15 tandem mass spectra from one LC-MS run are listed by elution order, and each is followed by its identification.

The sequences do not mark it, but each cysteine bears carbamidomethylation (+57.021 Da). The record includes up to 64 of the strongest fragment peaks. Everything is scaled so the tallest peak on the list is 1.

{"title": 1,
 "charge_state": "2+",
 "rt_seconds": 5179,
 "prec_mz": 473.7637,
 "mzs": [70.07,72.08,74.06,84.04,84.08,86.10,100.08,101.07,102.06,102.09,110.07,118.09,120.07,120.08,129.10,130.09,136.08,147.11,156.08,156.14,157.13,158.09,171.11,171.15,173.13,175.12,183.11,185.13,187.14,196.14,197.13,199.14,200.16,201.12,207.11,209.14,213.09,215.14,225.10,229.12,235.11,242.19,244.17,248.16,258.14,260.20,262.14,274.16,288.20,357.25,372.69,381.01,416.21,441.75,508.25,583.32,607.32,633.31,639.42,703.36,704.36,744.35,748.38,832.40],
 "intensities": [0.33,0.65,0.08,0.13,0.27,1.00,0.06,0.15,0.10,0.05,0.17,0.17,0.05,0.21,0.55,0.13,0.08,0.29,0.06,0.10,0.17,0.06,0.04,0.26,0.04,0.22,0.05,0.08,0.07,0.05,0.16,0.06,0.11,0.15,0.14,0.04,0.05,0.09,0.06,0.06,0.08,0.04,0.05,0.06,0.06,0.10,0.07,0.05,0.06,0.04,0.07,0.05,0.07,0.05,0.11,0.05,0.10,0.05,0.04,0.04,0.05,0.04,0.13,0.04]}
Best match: VVGDQSLTK
Reliability: 90%
Theoretical neutral mass: 945.5131 Da; Mass error: -0.3 ppm; Species: Danio rerio
Annotated peaks: Imm-L/I (86.10), Imm-V (72.08), y1-H2O (129.10), y1 (147.11), Imm-K-NH3 (84.08), a2 (171.15), Imm-Q (101.07), Imm-Q-NH3 (84.04), y1-NH3 (130.09), y7 (748.38), Imm-T (74.06), b2 (199.14), y2 (248.16)

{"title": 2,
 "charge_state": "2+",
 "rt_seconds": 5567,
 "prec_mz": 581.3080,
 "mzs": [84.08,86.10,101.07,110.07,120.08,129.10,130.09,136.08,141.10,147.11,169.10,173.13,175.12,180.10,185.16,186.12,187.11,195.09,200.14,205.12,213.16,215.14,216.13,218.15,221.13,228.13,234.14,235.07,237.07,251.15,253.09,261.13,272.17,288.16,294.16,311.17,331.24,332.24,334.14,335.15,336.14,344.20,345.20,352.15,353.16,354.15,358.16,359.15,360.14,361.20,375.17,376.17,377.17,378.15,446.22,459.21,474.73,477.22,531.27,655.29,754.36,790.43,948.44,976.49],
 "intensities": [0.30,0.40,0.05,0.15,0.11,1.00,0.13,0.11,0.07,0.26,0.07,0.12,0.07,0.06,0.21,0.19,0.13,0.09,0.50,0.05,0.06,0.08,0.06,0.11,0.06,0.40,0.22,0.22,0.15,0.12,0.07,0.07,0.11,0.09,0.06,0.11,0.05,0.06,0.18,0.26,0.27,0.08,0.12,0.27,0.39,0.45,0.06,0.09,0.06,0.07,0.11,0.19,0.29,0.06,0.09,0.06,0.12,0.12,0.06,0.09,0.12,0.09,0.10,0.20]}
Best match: GKGEGDLSALSK
Reliability: 90%
Theoretical neutral mass: 1160.6037 Da; Mass error: -2.0 ppm; Species: Danio rerio
Annotated peaks: y1-H2O (129.10), Imm-L/I (86.10), Imm-K-NH3 (84.08), y1 (147.11), y2 (234.14), y10 (976.49), b2 (186.12), y1-NH3 (130.09), y8 (790.43), b2-NH3 (169.10), y2-H2O (216.13)

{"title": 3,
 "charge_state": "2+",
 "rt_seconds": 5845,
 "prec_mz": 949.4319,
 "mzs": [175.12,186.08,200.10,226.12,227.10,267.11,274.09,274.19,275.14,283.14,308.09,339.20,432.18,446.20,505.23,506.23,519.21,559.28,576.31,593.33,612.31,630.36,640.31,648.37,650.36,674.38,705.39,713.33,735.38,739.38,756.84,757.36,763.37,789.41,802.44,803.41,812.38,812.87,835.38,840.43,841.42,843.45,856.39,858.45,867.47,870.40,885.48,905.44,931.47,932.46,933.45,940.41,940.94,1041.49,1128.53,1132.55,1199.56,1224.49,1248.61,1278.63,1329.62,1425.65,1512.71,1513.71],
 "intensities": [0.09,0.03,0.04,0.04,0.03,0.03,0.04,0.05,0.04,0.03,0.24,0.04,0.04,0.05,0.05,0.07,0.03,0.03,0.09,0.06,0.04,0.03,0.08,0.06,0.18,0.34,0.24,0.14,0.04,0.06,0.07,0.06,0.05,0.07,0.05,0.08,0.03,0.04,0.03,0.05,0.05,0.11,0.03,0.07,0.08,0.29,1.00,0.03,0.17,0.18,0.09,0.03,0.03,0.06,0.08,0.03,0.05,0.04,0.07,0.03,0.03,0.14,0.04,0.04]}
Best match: ADAQSPEASHDDPSITTR
Reliability: 99%
Theoretical neutral mass: 1896.8450 Da; Mass error: +2.3 ppm; Species: Danio rerio
Annotated peaks: y6 (674.38), y13 2+ (713.33), y13 (1425.65), y1 (175.12), y10 (1128.53), y14 2+ (756.84), y7 (789.41), y9 (1041.49), y11 (1199.56), b12 (1224.49), y14 isotope (1513.71), y14 (1512.71), parent-H2O 2+ (940.41), y16 2+ (856.39)

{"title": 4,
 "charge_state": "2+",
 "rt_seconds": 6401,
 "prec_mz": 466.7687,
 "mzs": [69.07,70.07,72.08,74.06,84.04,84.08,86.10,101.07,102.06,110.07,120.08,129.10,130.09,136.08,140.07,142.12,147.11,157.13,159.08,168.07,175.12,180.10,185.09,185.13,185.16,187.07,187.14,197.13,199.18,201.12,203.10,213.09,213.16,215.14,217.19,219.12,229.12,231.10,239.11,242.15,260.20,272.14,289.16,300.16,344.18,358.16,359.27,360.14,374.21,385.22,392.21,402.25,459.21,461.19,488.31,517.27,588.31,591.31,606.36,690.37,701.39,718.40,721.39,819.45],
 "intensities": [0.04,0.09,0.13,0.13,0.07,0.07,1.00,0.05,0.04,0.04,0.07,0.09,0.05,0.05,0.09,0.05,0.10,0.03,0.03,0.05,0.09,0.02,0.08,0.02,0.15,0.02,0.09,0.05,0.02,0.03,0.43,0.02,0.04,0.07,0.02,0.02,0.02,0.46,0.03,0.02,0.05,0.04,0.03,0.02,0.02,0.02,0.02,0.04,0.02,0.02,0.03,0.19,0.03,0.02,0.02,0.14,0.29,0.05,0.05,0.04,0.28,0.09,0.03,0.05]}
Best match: ITTEEVIK
Reliability: 90%
Alternative assignments: LTEDLTLK (5%)
The fragments do not clearly separate these candidates.
Theoretical neutral mass: 931.5226 Da; Mass error: +0.3 ppm; Species: Danio rerio
Annotated peaks (top candidate): Imm-L/I (86.10), Imm-V (72.08), Imm-T (74.06), y1 (147.11), a2 (187.14), y6 (718.40), y1-H2O (129.10), b2 (215.14), Imm-K-NH3 (84.08), Imm-E-H2O (84.04), y2 (260.20), y7 (819.45), y1-NH3 (130.09), b2-H2O (197.13), Imm-E (102.06), internal TEE (360.14), internal TEEV (459.21), y3 (359.27), y4 (488.31), internal TTEE (461.19), internal EEV (358.16)
Further peaks fit a co-eluting peptide: TEIADLNR [z=2] - y1 (175.12), b2 (231.10), y2 (289.16), b3 (344.18), y3 (402.25), y4 (517.27), y5 (588.31), y6 (701.39)

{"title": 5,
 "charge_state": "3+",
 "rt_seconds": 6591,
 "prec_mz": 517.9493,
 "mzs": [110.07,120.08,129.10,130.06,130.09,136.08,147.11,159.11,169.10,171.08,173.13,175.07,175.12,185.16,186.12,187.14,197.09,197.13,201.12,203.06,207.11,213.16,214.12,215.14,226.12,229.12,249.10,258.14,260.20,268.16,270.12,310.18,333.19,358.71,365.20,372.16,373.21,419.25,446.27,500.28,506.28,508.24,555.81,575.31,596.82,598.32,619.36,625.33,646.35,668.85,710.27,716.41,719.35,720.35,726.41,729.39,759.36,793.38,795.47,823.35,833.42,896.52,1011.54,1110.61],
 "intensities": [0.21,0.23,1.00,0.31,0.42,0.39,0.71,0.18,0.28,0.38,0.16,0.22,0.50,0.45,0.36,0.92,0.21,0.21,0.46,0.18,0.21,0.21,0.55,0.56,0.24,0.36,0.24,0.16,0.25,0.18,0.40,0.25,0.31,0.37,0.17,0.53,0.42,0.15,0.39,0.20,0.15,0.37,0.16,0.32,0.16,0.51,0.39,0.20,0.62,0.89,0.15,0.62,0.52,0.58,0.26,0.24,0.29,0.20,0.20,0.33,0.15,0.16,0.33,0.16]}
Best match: VNVEVDAVKPQPEK
Reliability: 99%
Theoretical neutral mass: 1550.8304 Da; Mass error: -2.8 ppm; Species: Danio rerio
Annotated peaks: y1-H2O (129.10), y1 (147.11), b2 (214.12), y5 (598.32), y3 (373.21), y1-NH3 (130.09), a2 (186.12), y9 (1011.54), y6 (726.41), b2-NH3 (197.09), y10 (1110.61), y2-H2O (258.14), y10 2+ (555.81), y8 (896.52), y9 2+ (506.28)

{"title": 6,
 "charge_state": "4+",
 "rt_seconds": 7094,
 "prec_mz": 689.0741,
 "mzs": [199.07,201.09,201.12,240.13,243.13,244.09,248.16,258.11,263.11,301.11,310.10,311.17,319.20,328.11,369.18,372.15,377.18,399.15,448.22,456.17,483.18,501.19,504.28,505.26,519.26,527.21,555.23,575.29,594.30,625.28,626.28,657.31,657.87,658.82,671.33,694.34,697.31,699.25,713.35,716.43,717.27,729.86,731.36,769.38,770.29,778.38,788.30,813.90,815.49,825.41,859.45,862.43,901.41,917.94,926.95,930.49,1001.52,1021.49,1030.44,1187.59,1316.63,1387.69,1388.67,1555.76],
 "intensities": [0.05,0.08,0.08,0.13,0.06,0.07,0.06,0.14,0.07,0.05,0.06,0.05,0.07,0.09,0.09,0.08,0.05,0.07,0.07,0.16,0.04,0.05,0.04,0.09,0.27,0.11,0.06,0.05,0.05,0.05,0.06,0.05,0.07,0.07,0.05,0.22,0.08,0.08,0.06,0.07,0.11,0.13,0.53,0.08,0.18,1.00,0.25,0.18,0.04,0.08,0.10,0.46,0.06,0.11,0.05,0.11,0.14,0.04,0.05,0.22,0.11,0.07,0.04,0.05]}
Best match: ESEAGAGDAIEPAPAAEGEAAKPEGEATK
Reliability: 99%
Theoretical neutral mass: 2752.2675 Da; Mass error: -0.1 ppm; Species: Danio rerio
Annotated peaks: y16 2+ (778.38), y7 (731.36), y18 2+ (862.43), y16 3+ (519.26), b9 (788.30), y12 (1187.59), y14 2+ (694.34), b9-H2O (770.29), y17 2+ (813.90), b5-H2O (456.17), internal EAG (258.11), y10 (1001.52), internal APA (240.13), y15 2+ (729.86), y13 (1316.63), b8 (717.27), b6-H2O (527.21), y9 (930.49), y19-H2O 2+ (917.94), y8 (859.45), y5 (505.26), internal PAAE (369.18), b3-H2O (328.11), b8-H2O (699.25), internal EA (201.09), y16-H2O 2+ (769.38), b4-H2O (399.15), internal AGD (244.09), y13 2+ (658.82), y3 (319.20), y2 (248.16), y7-H2O (713.35), internal IE (243.13), y12 2+ (594.30), y18 3+ (575.29), internal GAGD (301.11), y19 2+ (926.95), y16 (1555.76), internal APAA (311.17), b2-H2O (199.07)

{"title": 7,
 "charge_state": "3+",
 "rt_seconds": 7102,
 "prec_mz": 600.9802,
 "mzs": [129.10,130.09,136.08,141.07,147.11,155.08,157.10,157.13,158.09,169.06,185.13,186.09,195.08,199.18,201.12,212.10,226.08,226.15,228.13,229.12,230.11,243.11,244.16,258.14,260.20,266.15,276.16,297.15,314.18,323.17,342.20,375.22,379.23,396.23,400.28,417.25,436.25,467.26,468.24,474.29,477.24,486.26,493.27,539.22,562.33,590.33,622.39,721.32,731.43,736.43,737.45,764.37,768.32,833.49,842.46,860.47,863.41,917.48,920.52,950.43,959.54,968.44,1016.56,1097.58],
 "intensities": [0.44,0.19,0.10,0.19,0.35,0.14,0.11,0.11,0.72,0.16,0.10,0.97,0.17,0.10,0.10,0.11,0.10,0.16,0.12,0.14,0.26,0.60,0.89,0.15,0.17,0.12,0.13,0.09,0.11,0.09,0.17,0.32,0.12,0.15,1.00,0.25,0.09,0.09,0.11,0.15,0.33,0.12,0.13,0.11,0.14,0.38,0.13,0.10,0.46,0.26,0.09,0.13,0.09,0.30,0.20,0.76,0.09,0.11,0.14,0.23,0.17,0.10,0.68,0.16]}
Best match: TQDANHTLSPGGPPAIPK
Reliability: 90%
Theoretical neutral mass: 1799.9166 Da; Mass error: +1.2 ppm; Species: Danio rerio
Annotated peaks: y2 (244.16), y1-H2O (129.10), y1 (147.11), internal PGGPPA (477.24), y9 (833.49), y8 (736.43), b2 (230.11), y9 2+ (417.25), b9-H2O (950.43), y1-NH3 (130.09), y2-H2O (226.15), y10 (920.52), y6 (622.39), internal PPAI (379.23), internal PPA (266.15), b2-H2O (212.10), b9 (968.44), b7 (768.32)
Further peaks fit a co-eluting peptide: NAGVEGSLVVEK [z=2] - b2 (186.09), b3 (243.11), y2 (276.16), y3 (375.22), y4 (474.29), y7 (731.43), y8 (860.47), y9 (959.54), y10 (1016.56)

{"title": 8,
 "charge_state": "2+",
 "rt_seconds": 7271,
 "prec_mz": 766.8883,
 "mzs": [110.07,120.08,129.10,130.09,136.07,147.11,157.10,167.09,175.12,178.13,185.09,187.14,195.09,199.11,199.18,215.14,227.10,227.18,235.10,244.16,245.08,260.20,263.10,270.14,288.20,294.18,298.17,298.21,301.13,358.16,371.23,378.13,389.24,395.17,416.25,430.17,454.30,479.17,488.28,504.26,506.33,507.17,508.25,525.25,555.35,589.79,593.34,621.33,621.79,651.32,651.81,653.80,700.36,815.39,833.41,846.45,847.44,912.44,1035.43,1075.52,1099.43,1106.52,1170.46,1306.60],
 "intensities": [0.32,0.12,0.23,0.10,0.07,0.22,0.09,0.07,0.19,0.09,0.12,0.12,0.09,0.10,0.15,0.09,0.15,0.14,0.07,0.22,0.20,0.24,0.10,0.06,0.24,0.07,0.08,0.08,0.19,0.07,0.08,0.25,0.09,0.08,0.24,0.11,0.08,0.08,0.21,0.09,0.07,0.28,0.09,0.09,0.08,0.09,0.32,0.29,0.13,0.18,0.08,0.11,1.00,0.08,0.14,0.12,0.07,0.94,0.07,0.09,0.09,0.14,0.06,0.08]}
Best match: LLAEGHPDPDAELR
Reliability: 99%
Theoretical neutral mass: 1531.7631 Da; Mass error: -0.7 ppm; Species: Danio rerio
Annotated peaks: y6 (700.36), y8 (912.44), Imm-H (110.07), a6 (593.34), b6 (621.33), y2 (288.20), y4 (488.28), y1 (175.12), a2 (199.18), y10 (1106.52), b2 (227.18), b8 (833.41), y12 2+ (653.80), internal GH (195.09), y9 2+ (525.25), internal AEGH (395.17), y7 (815.39), y12 (1306.60), b3 (298.21), internal GH-CO (167.09)

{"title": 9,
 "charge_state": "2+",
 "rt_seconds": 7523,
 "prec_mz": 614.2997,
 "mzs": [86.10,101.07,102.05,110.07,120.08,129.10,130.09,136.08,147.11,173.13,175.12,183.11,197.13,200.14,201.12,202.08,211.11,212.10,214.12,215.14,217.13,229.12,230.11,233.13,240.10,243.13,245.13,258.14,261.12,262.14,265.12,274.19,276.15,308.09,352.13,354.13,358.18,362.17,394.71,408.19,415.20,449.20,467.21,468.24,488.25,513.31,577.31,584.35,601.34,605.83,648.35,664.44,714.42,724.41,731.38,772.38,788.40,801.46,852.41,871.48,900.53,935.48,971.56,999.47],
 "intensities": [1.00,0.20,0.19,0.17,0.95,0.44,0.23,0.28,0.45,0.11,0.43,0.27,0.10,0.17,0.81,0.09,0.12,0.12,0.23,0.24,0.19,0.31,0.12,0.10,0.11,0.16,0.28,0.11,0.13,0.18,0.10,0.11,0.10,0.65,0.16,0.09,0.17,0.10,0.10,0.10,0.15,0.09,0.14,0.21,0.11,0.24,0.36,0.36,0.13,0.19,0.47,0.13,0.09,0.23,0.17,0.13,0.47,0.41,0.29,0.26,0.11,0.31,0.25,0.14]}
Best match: EVFGM[Oxidation]AGM[Oxidation]VVR
Reliability: 99%
Theoretical neutral mass: 1226.5788 Da; Mass error: +4.9 ppm; Species: Danio rerio
Annotated peaks: Imm-F (120.08), a2 (201.12), y8-CH4SO (788.40), y6 (648.35), y1 (175.12), y6-CH4SO (584.35), y5 (577.31), b2 (229.12), y9-CH4SO (935.48), y8 (852.41), y5-CH4SO (513.31), a1 (102.05), y7-CH4SO (731.38), b3-H2O (358.18), internal FGM[Oxidation] (352.13), b4-H2O (415.20), y9 (999.47), b2-H2O (211.11), y2 (274.19)
Further peaks fit a co-eluting peptide: QEAVSLLQGQR [z=2] - y4 (488.25), y5 (601.34), y6 (714.42), y7 (801.46), y8 (900.53), y9 (971.56)

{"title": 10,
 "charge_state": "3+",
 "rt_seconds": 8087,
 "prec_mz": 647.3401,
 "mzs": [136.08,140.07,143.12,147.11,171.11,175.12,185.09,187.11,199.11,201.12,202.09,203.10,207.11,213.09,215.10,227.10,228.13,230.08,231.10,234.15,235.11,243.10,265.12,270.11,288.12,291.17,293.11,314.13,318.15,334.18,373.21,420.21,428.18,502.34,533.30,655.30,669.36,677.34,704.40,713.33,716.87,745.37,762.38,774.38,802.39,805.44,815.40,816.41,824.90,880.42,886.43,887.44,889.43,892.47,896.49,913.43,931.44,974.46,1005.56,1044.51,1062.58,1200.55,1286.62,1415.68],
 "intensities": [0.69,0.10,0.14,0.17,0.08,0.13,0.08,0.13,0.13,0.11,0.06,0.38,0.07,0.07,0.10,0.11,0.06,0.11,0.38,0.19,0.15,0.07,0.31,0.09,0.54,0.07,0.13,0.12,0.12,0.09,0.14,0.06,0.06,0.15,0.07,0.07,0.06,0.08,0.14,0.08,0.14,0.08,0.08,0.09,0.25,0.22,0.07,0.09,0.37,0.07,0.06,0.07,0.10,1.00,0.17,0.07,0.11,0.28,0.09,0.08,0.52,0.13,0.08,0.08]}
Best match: LKPSGGEINIEGPDIESGK
Reliability: 90%
Theoretical neutral mass: 1938.9898 Da; Mass error: +4.4 ppm; Species: Danio rerio
Annotated peaks: y8 (802.39), b9 (896.49), y1 (147.11), y2-NH3 (187.11), y9 (931.44), y10 (1044.51), y7 (745.37), y3 (291.17), y9-H2O (913.43), y5 (533.30), y4 (420.21), b7 (669.36)
Further peaks fit a co-eluting peptide: LGM[Oxidation]LYM[Oxidation]PEPDTHYVDK [z=3] - b2 (171.11), b3 (318.15), y6 (762.38), y8 (974.46), y10 (1200.55)

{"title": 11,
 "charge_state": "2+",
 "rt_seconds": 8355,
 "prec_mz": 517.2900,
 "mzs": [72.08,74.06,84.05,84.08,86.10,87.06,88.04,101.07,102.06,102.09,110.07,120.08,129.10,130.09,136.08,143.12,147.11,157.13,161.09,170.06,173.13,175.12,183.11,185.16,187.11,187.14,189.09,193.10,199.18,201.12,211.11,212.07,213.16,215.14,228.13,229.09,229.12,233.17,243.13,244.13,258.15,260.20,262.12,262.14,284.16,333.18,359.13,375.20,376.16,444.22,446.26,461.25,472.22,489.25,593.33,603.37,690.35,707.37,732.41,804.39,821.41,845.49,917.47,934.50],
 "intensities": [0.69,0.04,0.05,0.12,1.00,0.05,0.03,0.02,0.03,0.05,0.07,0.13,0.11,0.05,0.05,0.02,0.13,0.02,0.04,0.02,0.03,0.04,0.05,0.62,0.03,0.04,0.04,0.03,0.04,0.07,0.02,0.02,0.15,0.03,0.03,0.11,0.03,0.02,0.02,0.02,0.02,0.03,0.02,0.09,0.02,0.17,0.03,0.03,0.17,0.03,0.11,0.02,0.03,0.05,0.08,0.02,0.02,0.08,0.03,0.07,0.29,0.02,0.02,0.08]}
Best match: VLNNFLADK
Reliability: 99%
Theoretical neutral mass: 1032.5604 Da; Mass error: +4.9 ppm; Species: Danio rerio
Annotated peaks: Imm-L/I (86.10), Imm-V (72.08), a2 (185.16), y7 (821.41), internal NNF (376.16), y3 (333.18), b2 (213.16), y1 (147.11), Imm-F (120.08), Imm-K-NH3 (84.08), internal NN (229.09), y1-H2O (129.10), y4 (446.26), y2 (262.14), y5 (593.33), y8 (934.50), y6 (707.37), y7-NH3 (804.39), internal LNNF (489.25), y1-NH3 (130.09), Imm-N (87.06), internal LN (228.13), Imm-D (88.04), internal NFL (375.20), y6-NH3 (690.35), y2-H2O (244.13), internal NF (262.12), y8-NH3 (917.47)

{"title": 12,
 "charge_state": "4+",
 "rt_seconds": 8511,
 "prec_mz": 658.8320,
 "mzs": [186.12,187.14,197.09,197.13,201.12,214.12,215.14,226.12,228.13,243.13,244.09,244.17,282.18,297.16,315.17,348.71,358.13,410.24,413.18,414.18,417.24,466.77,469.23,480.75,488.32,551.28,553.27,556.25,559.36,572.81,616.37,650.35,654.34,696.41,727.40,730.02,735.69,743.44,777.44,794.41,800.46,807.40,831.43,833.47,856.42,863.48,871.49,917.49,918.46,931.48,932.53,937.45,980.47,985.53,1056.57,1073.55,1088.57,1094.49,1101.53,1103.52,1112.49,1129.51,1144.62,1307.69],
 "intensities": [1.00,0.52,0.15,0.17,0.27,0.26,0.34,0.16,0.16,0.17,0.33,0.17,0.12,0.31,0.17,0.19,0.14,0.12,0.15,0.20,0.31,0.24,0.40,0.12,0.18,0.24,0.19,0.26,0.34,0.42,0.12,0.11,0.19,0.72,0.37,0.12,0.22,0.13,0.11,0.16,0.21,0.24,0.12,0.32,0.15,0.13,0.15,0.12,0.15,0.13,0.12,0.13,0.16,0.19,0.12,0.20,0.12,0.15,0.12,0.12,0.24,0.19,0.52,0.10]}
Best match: NVTIWGNHSSTQYPDVHHAIVTR
Reliability: 90%
Theoretical neutral mass: 2631.2942 Da; Mass error: +1.8 ppm; Species: Danio rerio
Annotated peaks: a2 (186.12), y6 (696.41), internal TI-CO (187.14), y10 (1144.62), y10 2+ (572.81), internal TI (215.14), y5 (559.36), y7 (833.47), b3-H2O (297.16), y7 2+ (417.24), internal VT (201.12), b2 (214.12), y8 2+ (466.77), y19 3+ (735.69), y6 2+ (348.71), y11 2+ (654.34), y4 (488.32), b3 (315.17), internal TI-H2O (197.13), b2-NH3 (197.09), internal HSST (413.18), y8 (932.53), b4-H2O (410.24), y11 (1307.69)

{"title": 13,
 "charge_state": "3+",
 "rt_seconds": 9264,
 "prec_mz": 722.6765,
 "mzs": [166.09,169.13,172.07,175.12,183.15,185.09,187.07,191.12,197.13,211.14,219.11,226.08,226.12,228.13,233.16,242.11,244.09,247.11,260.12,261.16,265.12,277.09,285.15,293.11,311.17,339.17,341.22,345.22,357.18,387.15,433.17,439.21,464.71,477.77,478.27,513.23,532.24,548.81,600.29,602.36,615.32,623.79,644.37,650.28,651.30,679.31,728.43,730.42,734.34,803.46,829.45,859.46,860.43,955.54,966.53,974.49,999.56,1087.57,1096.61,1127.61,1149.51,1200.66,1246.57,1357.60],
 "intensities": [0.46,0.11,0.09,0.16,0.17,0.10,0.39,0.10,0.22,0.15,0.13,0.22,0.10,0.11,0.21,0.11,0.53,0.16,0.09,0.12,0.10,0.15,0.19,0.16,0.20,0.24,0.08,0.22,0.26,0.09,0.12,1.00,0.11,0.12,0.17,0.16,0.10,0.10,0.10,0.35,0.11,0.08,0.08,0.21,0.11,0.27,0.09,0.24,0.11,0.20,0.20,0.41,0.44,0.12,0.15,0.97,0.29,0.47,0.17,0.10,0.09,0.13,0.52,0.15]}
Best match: VM[Oxidation]EGVFIQPSSDPIHHDEL
Reliability: 99%
Theoretical neutral mass: 2165.0099 Da; Mass error: -1.0 ppm; Species: Danio rerio
Annotated peaks: y11 (1246.57), y7 (860.43), b6 (679.31), y5 (650.28), b2 (247.11), y4 (513.23), y12-NH3 (1357.60), a2 (219.11), b5 (532.24), y10 (1149.51), y11 2+ (623.79)

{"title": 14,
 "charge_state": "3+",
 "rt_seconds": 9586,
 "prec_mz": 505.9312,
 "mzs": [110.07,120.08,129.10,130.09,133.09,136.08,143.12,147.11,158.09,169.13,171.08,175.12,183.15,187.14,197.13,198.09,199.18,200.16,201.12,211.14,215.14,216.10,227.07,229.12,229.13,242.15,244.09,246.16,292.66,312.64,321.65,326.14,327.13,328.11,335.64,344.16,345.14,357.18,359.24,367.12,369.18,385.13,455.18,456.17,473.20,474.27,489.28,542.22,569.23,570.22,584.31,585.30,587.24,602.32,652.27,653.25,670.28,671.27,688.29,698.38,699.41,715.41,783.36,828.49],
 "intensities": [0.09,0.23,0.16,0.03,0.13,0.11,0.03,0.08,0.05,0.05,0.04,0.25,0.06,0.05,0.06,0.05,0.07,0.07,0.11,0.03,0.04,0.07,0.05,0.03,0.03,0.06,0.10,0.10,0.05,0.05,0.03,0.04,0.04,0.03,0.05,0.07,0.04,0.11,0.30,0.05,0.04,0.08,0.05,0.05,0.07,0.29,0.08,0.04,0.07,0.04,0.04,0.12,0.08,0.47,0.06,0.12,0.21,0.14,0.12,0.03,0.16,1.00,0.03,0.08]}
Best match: QDTGANTILQDIAR
Reliability: 99%
Theoretical neutral mass: 1514.7689 Da; Mass error: +1.9 ppm; Species: Danio rerio
Annotated peaks: y6 (715.41), y5 (602.32), y3 (359.24), y4 (474.27), y1 (175.12), b7-H2O (670.28), b7-NH3 (671.27), b7 (688.29), y5-NH3 (585.30), internal DI-CO (201.12), internal LQD (357.18), y2 (246.16), b2 (244.09), b4-NH3 (385.13), y7 (828.49), b6 (587.24), a2 (216.10), b6-H2O (569.23), b5 (473.20), internal TGAN (344.16), internal TI-H2O (197.13), internal LQ (242.15), internal TI-CO (187.14), y5-H2O 2+ (292.66), y1-NH3 (158.09), b2-NH3 (227.07), b5-NH3 (456.17), b5-H2O (455.18), internal TI (215.14), b3-H2O (327.13), y5-H2O (584.31), b3 (345.14), internal DI (229.12), y6-NH3 (698.38), b8-H2O (783.36), y2-NH3 (229.13), b3-NH3 (328.11)

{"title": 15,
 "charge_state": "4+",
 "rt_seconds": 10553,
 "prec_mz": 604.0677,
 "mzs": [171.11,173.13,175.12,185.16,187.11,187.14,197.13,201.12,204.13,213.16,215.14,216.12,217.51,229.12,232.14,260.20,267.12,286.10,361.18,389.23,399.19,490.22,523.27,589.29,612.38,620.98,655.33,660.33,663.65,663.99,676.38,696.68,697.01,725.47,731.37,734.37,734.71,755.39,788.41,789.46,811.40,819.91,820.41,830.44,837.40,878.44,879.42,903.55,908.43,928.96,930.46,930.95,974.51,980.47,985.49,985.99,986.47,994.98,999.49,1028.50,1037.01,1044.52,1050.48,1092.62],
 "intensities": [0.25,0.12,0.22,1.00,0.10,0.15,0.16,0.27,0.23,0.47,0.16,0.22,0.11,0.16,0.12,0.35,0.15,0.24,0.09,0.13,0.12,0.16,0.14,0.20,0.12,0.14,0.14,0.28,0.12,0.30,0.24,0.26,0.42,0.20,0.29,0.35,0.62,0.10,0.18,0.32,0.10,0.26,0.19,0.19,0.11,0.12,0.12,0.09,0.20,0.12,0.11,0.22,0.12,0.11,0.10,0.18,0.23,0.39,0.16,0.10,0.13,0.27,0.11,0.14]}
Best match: LVIVEGELERTEERAELNEGK
Reliability: 90%
Theoretical neutral mass: 2412.2496 Da; Mass error: -3.3 ppm; Species: Danio rerio
Annotated peaks: a2 (185.16), y19 3+ isotope (734.71), b2 (213.16), y18 3+ isotope (697.01), y17 2+ (994.98), y19 3+ (734.37), y18 3+ (696.68), y2 (204.13), y17-NH3 2+ (986.47), y9 2+ (523.27), y17 3+ (663.65), y16 2+ (930.46), y2-NH3 (187.11), y9-NH3 (1028.50)
Further peaks fit a co-eluting peptide: SASEM[Oxidation]VLADDNFSSIVAAVEEGR [z=4] - y1 (175.12), y2 (232.14), y3 (361.18), y4 (490.22), y5 (589.29), y6 (660.33), y7 (731.37), y8 (830.44)

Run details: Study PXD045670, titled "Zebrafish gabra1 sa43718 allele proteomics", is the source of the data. This sample is of Danio rerio origin. The proteins underwent trypsin digestion. For these measurements the instrument was Q Exactive.